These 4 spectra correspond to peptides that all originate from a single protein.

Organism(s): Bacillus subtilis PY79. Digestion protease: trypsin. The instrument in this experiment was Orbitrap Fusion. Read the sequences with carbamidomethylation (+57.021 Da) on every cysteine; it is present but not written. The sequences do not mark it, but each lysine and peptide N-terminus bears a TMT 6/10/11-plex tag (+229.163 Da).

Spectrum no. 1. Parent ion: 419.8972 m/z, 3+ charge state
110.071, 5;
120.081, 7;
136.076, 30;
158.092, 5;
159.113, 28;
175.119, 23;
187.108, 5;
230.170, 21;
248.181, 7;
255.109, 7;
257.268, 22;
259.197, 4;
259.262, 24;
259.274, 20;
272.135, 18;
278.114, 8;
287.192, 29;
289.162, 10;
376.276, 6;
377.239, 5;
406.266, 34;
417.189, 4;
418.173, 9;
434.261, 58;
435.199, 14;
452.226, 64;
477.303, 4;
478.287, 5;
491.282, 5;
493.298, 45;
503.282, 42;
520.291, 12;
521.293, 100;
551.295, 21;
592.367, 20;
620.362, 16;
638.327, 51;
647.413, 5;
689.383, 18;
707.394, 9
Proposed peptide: GFSVSVYNR
ID confidence: secure
Annotation: imm F at 120.08; imm Y at 136.08; y(1)-NH3 at 158.09; internal-SV-CO at 159.11; y(1) at 175.12; internal-SV at 187.11; intact tag at 230.17; a(1) at 259.20; y(2)-NH3 at 272.14; internal-YN at 278.11; b(1) at 287.19; y(2) at 289.16; a(2) at 406.27; b(2) at 434.26; y(3)-NH3 at 435.20; y(3) at 452.23; a(3) at 493.30; b(3)-H2O at 503.28; b(3) at 521.29; y(4) at 551.30; a(4) at 592.37; b(4) at 620.36; y(5) at 638.33; b(5)-H2O at 689.38; b(5) at 707.39

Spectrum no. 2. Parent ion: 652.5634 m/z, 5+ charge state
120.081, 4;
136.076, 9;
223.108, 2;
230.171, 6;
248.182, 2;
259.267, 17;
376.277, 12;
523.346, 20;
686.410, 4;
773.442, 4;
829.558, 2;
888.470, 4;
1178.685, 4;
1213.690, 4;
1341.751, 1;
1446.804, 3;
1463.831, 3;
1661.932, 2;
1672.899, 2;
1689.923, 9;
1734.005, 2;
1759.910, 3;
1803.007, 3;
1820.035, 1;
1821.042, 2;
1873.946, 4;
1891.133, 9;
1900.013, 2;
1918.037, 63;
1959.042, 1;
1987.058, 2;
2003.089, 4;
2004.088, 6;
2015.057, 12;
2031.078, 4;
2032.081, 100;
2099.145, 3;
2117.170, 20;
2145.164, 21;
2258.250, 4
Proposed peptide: IKEAYDREPELDNLLLDSYFK
ID confidence: secure
Annotation: imm F at 120.08; imm Y at 136.08; intact tag at 230.17; y(1) at 376.28; y(2) at 523.35; y(3) at 686.41; y(4) at 773.44; b(3) at 829.56; y(5) at 888.47; b(6) at 1178.69; b(8)-NH3 at 1446.80; b(8) at 1463.83; a(10) at 1661.93; b(10)-NH3 at 1672.90; b(10) at 1689.92; b(11) at 1803.01; b(12)-H2O at 1900.01; b(12) at 1918.04; a(13) at 2004.09; b(13)-NH3 at 2015.06; b(13) at 2032.08; a(14) at 2117.17; b(14) at 2145.16; b(15) at 2258.25

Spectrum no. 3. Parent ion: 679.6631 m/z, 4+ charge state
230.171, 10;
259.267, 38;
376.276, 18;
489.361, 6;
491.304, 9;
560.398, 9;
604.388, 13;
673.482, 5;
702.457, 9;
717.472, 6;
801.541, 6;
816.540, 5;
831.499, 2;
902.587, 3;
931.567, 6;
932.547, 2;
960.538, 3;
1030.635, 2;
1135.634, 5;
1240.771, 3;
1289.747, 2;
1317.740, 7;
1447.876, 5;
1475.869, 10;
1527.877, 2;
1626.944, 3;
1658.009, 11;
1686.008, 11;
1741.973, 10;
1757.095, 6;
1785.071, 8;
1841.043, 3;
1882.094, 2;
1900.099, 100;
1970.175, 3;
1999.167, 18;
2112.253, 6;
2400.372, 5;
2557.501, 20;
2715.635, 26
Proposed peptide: KDEETGKPLVDVILDK
ID confidence: secure
Annotation: intact tag at 230.17; y(1) at 376.28; y(2) at 491.30; y(3) at 604.39; b(2) at 702.46; y(4) at 717.47; y(5) at 816.54; b(3) at 831.50; y(6) at 931.57; a(4) at 932.55; b(4) at 960.54; y(7) at 1030.64; y(9) at 1240.77; a(7) at 1447.88; b(7) at 1475.87; a(9) at 1658.01; b(9) at 1686.01; b(10) at 1785.07; b(11)-H2O at 1882.09; b(11) at 1900.10; b(12) at 1999.17; b(13) at 2112.25; p at 2715.64

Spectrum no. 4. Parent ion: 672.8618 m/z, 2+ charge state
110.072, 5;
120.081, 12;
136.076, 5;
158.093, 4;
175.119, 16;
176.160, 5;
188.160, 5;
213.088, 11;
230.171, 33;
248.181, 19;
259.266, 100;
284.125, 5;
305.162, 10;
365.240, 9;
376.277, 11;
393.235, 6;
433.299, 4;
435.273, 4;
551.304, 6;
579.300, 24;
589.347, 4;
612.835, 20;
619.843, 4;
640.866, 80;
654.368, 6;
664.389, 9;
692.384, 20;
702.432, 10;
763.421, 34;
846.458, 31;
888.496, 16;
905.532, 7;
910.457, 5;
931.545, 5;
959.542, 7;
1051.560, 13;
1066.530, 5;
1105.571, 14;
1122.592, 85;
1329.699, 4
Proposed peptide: YGEIAM[Oxidation]IFR
ID confidence: secure
Annotation: imm F at 120.08; imm Y at 136.08; y(1)-NH3 at 158.09; y(1) at 175.12; intact tag at 230.17; y(2)-NH3 at 305.16; a(1) at 365.24; b(1) at 393.24; y(3) at 435.27; a(3) at 551.30; b(3) at 579.30; y(5)-CH4SO at 589.35; p-CH4SO(2+) at 640.87; a(4) at 664.39; b(4) at 692.38; y(6)-CH4SO at 702.43; b(5) at 763.42; b(6)-CH4SO at 846.46; y(8)-CH4SO at 888.50; b(6) at 910.46; b(7)-CH4SO at 959.54

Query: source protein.
6-phosphogluconate dehydrogenase, NADP(+)-dependent, decarboxylating (gndA, P80859).

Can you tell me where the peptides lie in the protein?
GFSVSVYNR (26-34), KDEETGKPLVDVILDK (241-256), YGEIAMIFR (354-362), IKEAYDREPELDNLLLDSYFK (375-395).

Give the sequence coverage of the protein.
Coverage by residue: 55 of 469 (12%).